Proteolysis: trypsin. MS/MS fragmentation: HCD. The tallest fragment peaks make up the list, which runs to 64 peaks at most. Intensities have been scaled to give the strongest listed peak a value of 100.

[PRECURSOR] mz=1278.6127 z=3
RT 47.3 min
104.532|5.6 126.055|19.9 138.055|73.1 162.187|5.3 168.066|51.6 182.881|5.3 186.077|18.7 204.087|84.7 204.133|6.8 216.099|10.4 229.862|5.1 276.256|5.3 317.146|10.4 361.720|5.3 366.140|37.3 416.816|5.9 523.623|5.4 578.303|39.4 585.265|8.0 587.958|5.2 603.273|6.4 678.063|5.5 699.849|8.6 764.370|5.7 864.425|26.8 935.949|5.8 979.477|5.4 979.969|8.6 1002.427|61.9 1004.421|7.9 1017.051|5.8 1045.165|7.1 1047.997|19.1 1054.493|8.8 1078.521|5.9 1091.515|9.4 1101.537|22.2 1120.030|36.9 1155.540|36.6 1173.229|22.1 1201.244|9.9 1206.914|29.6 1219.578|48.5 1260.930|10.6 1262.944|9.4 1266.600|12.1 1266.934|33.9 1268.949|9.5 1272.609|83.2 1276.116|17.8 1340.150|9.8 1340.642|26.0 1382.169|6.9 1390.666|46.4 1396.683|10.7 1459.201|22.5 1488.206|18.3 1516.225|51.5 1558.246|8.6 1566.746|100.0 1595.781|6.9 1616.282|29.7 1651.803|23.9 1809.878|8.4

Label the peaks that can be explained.
216.099 (b2); 317.146 (b3); 578.303 (y11++); 585.265 (b6-H2O); 603.273 (b6); 699.849 (y13++); 764.370 (y14++); 864.425 (y16++); 979.477 (y18++); 1047.997 (y19++); 1054.493 (b11); 1091.515 (y20++); 1120.030 (y21++); 1155.540 (b12); 1173.229 (y34+++); 1206.914 (y35+++); 1219.578 (y23++); 1272.609 (p-H2O+++); 1276.116 (y24++); 1340.150 (y25++); 1340.642 (y25++ M+1); 1382.169 (y26-NH3++); 1390.666 (y26++); 1396.683 (b14); 1459.201 (y27++); 1516.225 (y29++); 1558.246 (y30-NH3++); 1566.746 (y30++); 1595.781 (b16); 1616.282 (y31++); 1651.803 (y32++); 1809.878 (y35++)

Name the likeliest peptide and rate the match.
SQTSQAVTGGHTQIQAGSHTETVEQDRSQTVSHGGAR (confidence 99%)